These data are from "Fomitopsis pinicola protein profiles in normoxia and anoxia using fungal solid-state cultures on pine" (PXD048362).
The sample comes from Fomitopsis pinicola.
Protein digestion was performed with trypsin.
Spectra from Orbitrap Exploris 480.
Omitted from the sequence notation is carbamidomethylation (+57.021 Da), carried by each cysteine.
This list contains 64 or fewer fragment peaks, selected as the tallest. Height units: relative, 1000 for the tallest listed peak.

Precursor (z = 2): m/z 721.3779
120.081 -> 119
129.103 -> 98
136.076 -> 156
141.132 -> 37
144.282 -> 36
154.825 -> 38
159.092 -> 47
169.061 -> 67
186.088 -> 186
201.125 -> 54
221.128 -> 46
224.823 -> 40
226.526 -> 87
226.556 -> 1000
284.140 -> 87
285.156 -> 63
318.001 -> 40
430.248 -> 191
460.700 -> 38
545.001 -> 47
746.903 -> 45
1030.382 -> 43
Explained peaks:
- 430.248: y3 +PWK
- 186.088: b2 +GQ
- 285.156: b3 +V
- 129.103: y1-H2O
- 169.061: b2-NH3
- 159.092: immonium W
Candidates:
1. GQVVEDVWVPWK 0.90
Mods: none; Intensity explained: 25%; From protein: D-serine dehydratase (FOMPIDRAFT_1028122, S8EGY6); Order not fixed by the main ion series: G1-Q2, V4-V9, P10-K12